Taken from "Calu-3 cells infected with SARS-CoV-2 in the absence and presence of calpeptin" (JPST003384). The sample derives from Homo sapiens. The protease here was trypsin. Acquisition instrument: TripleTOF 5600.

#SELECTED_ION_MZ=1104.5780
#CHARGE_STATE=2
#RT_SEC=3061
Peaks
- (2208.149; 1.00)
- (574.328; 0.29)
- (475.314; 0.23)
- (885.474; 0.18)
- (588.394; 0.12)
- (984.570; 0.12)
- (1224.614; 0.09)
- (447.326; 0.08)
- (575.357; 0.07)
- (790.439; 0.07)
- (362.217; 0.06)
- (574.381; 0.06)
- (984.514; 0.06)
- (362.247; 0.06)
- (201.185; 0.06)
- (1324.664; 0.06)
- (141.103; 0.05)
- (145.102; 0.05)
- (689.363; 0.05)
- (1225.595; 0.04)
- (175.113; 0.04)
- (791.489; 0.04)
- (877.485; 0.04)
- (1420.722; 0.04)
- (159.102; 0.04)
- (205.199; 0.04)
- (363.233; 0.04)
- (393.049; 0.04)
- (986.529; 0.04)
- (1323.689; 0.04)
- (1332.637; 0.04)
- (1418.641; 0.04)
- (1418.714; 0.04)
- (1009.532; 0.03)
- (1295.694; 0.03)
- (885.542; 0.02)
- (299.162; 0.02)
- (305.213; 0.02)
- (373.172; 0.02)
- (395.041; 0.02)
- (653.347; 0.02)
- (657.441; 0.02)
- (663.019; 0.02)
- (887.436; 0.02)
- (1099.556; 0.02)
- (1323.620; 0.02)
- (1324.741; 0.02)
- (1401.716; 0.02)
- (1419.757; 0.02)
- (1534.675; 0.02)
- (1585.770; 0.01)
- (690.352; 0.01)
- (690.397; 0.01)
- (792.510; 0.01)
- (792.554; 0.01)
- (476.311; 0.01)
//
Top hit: [+304.2054]-GLLSDSMTDVPVDTGVAAR
Confidence: firm, 99%
Modified residues: an iTRAQ 8-plex tag on the N-terminus | Error: +0.2 ppm | Explained intensity: 60% | Bonds covered: 10 of 18 | Source protein: Tumor protein D54 (TPD52L2, O43399) | Position in protein: 16-34 | Observed mass: 2207.141 Da | Order taken from the database: G1-L2, S4-D5, M7-T8, T14-R19
What each peak is:
305.213 cleaved tag
373.172 int VDTG
447.326 a2
475.314 b2
574.328 y6
588.394 b3
689.363 y7
877.485 b6
885.474 y9
1099.556 y11
1224.614 b9
1323.689 b10
1418.714 y14
1420.722 b11
2208.149 prec